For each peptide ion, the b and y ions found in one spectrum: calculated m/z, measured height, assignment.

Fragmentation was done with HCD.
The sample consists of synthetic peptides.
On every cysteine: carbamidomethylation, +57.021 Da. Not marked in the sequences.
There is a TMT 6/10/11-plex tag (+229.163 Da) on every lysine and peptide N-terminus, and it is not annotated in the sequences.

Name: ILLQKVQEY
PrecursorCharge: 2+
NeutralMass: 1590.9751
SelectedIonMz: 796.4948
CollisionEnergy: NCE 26
mz: [1249.735, 1153.807, 1136.651, 1054.739, 1023.567, 895.509, 705.958, 697.481, 641.437, 577.407, 569.422, 527.873, 456.338, 439.182, 343.254, 182.081]
rel: [22, 7, 18, 3, 16, 13, 100, 10, 55, 31, 19, 19, 23, 3, 27, 2]
ion: ["y8", "b6", "y7", "b5", "y6", "y5", "b8²⁺", "b4", "b7²⁺", "b6²⁺", "b3", "b5²⁺", "b2", "y3", "b1", "y1"]

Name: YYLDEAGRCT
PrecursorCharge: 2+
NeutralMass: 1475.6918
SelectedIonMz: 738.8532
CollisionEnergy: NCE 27
mz: [1084.473, 1041.509, 984.488, 921.409, 913.450, 808.325, 784.408, 693.298, 679.324, 669.381, 599.309, 564.256, 556.297, 493.219, 436.197, 393.234, 280.096]
rel: [29, 7, 13, 13, 34, 13, 100, 93, 25, 17, 57, 42, 24, 5, 2, 40, 21]
ion: ["y9", "b7", "b6", "y8", "b5", "y7", "b4", "y6", "b9²⁺", "b3", "b8²⁺", "y5", "b2", "y4", "y3", "b1", "y2"]

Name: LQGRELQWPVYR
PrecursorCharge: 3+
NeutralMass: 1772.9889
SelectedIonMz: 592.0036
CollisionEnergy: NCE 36
mz: [1240.700, 1090.568, 1054.621, 961.525, 848.441, 800.446, 720.383, 718.914, 716.378, 669.380, 652.349, 620.854, 534.303, 527.814, 471.313, 463.785, 437.251, 407.243, 343.254, 342.721, 338.182, 267.655, 175.119]
rel: [4, 14, 10, 16, 21, 21, 42, 55, 14, 36, 6, 71, 100, 63, 14, 10, 11, 13, 18, 16, 13, 13, 87]
ion: ["b8", "y8", "b7", "y7", "y6", "b11²⁺", "y5", "b10²⁺", "y11²⁺", "b9²⁺", "y10²⁺", "b8²⁺", "y4", "b7²⁺", "b2", "b6²⁺", "y3", "b5²⁺", "b1", "b4²⁺", "y2", "y4²⁺", "y1"]

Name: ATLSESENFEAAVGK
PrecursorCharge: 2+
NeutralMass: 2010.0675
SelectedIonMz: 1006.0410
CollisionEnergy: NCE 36
mz: [1710.875, 1635.806, 1609.827, 1578.785, 1496.743, 1479.716, 1409.711, 1408.679, 1337.642, 1280.668, 1208.600, 1193.636, 1064.594, 1061.531, 950.551, 947.488, 818.446, 803.482, 731.414, 674.440, 603.403, 602.371, 532.366, 515.339, 433.297, 402.255, 376.276, 301.207]
rel: [9, 2, 8, 14, 20, 29, 15, 26, 31, 23, 19, 9, 19, 36, 14, 31, 21, 24, 43, 45, 44, 30, 47, 41, 100, 51, 33, 41]
ion: ["y14", "b14", "y13", "b13", "y12", "b12", "y11", "b11", "b10", "y10", "b9", "y9", "y8", "b8", "y7", "b7", "b6", "y6", "b5", "y5", "y4", "b4", "y3", "b3", "y2", "b2", "y1", "b1"]

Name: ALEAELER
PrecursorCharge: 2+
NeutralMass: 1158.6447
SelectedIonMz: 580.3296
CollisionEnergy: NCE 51
mz: [859.452, 746.368, 743.414, 617.325, 614.371, 546.288, 543.334, 417.246, 414.291, 304.162, 301.207, 175.119]
rel: [1, 2, 16, 10, 40, 2, 100, 16, 43, 8, 64, 95]
ion: ["y7", "y6", "b5", "y5", "b4", "y4", "b3", "y3", "b2", "y2", "b1", "y1"]

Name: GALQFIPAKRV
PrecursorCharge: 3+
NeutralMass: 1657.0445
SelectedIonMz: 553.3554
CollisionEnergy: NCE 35
mz: [1187.746, 1059.688, 912.619, 859.524, 799.535, 746.440, 692.939, 686.437, 650.919, 599.371, 594.377, 530.347, 471.313, 456.813, 400.271, 358.229, 287.192, 120.081]
rel: [4, 8, 6, 22, 79, 91, 8, 6, 8, 100, 8, 8, 35, 8, 29, 18, 6, 49]
ion: ["y8", "y7", "y6", "b6", "y5", "b5", "b9²⁺", "y10²⁺", "y9²⁺", "b4", "y8²⁺", "y7²⁺", "b3", "y6²⁺", "y5²⁺", "b2", "b1", "imm(F)"]

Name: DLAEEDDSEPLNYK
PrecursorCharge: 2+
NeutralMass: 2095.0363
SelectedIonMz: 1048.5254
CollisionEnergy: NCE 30
mz: [1751.854, 1720.775, 1638.770, 1557.712, 1443.669, 1438.690, 1330.585, 1309.647, 1233.532, 1194.620, 1104.489, 1079.593, 1017.457, 992.561, 902.430, 863.519, 787.404, 766.466, 658.361, 653.382, 539.339, 529.318, 458.281, 376.276, 345.197]
rel: [4, 3, 6, 7, 7, 7, 3, 10, 56, 24, 15, 50, 56, 10, 47, 100, 24, 5, 38, 34, 40, 39, 33, 42, 53]
ion: ["y13", "b13", "y12", "b12", "b11", "y10", "b10", "y9", "b9", "y8", "b8", "y7", "b7", "y6", "b6", "y5", "b5", "y4", "b4", "y3", "y2", "b3", "b2", "y1", "b1"]

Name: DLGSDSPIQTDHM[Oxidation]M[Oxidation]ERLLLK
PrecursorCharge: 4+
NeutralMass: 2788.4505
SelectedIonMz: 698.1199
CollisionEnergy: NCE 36
mz: [1358.664, 1142.589, 1014.531, 993.539, 945.013, 901.446, 888.471, 871.629, 805.401, 804.394, 773.918, 748.365, 717.362, 716.404, 715.528, 691.706, 662.695, 647.875, 602.444, 602.335, 592.650, 574.357, 549.964, 515.303, 500.839, 489.360, 477.939, 458.281, 436.318, 376.276, 345.197]
rel: [3, 3, 19, 2, 4, 3, 12, 1, 33, 100, 6, 2, 73, 12, 4, 2, 5, 4, 4, 12, 2, 5, 3, 13, 3, 9, 4, 9, 5, 12, 8]
ion: ["b11", "b9", "b8", "y14²⁺", "y13²⁺", "b7", "y12²⁺", "y5", "b19³⁺", "b6", "y10²⁺", "b12²⁺", "b5", "y9²⁺", "y4", "y15³⁺", "y14³⁺", "y8²⁺", "y3", "b4", "y12³⁺", "y7²⁺", "y11³⁺", "b3", "y6²⁺", "y2", "y9³⁺", "b2", "y5²⁺", "y1", "b1"]

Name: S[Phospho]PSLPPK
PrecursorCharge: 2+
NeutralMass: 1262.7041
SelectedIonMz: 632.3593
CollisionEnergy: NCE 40
mz: [867.550, 770.497, 694.337, 683.465, 570.381, 473.328, 397.169, 376.276]
rel: [13, 2, 2, 8, 100, 26, 34, 51]
ion: ["y6", "y5", "b4", "y4", "y3", "y2", "b1", "y1"]

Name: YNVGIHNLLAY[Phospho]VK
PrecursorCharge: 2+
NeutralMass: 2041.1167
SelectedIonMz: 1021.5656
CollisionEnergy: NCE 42
mz: [1253.720, 1140.636, 1129.622, 1027.552, 1015.579, 913.509, 902.495, 789.411, 776.450, 718.374, 663.366, 627.364, 606.345, 570.822, 514.280, 507.276, 475.344, 457.258, 393.234, 376.276]
rel: [8, 8, 5, 31, 9, 15, 13, 16, 49, 17, 100, 7, 38, 12, 19, 77, 26, 10, 35, 76]
ion: ["b9", "b8", "y7", "b7", "y6", "b6", "y5", "y4", "b5", "y3", "b4", "b9²⁺", "b3", "b8²⁺", "b7²⁺", "b2", "y2", "b6²⁺", "b1", "y1"]

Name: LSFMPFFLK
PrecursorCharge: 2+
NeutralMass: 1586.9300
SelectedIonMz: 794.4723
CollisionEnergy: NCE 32
mz: [1245.690, 1212.669, 1158.658, 1099.585, 1011.590, 952.516, 880.549, 805.448, 783.497, 708.395, 636.428, 577.355, 506.299, 489.360, 440.778, 430.286, 376.276, 343.254]
rel: [31, 12, 13, 13, 22, 11, 100, 2, 6, 74, 16, 42, 1, 18, 3, 25, 32, 34]
ion: ["y8", "b8", "y7", "b7", "y6", "b6", "y5", "b5", "y4", "b4", "y3", "b3", "y6²⁺", "y2", "y5²⁺", "b2", "y1", "b1"]

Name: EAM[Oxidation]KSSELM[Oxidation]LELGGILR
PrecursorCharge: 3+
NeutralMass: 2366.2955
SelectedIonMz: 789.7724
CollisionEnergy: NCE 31
mz: [1433.767, 1346.735, 1259.703, 1130.660, 1097.099, 1040.557, 1021.575, 1017.576, 1005.052, 984.015, 969.534, 955.504, 926.994, 896.016, 805.930, 757.457, 749.388, 717.387, 675.871, 628.414, 619.329, 577.285, 554.807, 515.330, 511.291, 467.775, 458.309, 435.774, 430.250, 401.287, 359.213, 288.203, 175.119]
rel: [7, 7, 3, 21, 28, 22, 5, 17, 22, 38, 7, 9, 22, 17, 26, 100, 50, 41, 55, 66, 74, 5, 16, 29, 19, 19, 9, 7, 10, 2, 33, 7, 74]
ion: ["y13", "y12", "y11", "y10", "b16²⁺", "b15²⁺", "b5", "y9", "y16²⁺", "b14²⁺", "y15²⁺", "b13²⁺", "b12²⁺", "y14²⁺", "b10²⁺", "y7", "b9²⁺", "y13²⁺", "b8²⁺", "y6", "b7²⁺", "b3", "b6²⁺", "y5", "b5²⁺", "b4²⁺", "y4", "y8²⁺", "b2", "y3", "b1", "y2", "y1"]

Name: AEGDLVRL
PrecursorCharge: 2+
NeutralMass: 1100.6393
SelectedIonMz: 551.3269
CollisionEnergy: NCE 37
mz: [814.451, 801.446, 715.382, 672.404, 615.382, 602.298, 500.355, 487.271, 485.780, 430.250, 387.271, 301.207, 288.203, 132.102]
rel: [17, 6, 43, 10, 1, 100, 56, 5, 22, 12, 27, 11, 6, 3]
ion: ["b6", "y7", "b5", "y6", "y5", "b4", "y4", "b3", "b7²⁺", "b2", "y3", "b1", "y2", "y1"]

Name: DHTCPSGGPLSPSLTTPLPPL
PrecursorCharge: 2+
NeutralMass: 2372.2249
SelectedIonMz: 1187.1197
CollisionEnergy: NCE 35
mz: [1635.800, 1338.631, 1251.599, 1122.641, 1041.462, 984.441, 927.419, 818.404, 761.862, 743.334, 718.346, 669.819, 637.392, 626.303, 583.304, 536.344, 482.256, 345.197, 326.207, 229.155]
rel: [2, 10, 6, 3, 8, 4, 3, 2, 4, 11, 2, 12, 1, 8, 3, 2, 6, 5, 100, 42]
ion: ["b14", "b11", "b10", "y11", "b8", "b7", "b6", "b14²⁺", "b13²⁺", "b4", "b12²⁺", "b11²⁺", "y6", "b10²⁺", "b3", "y5", "b2", "b1", "y3", "y2"]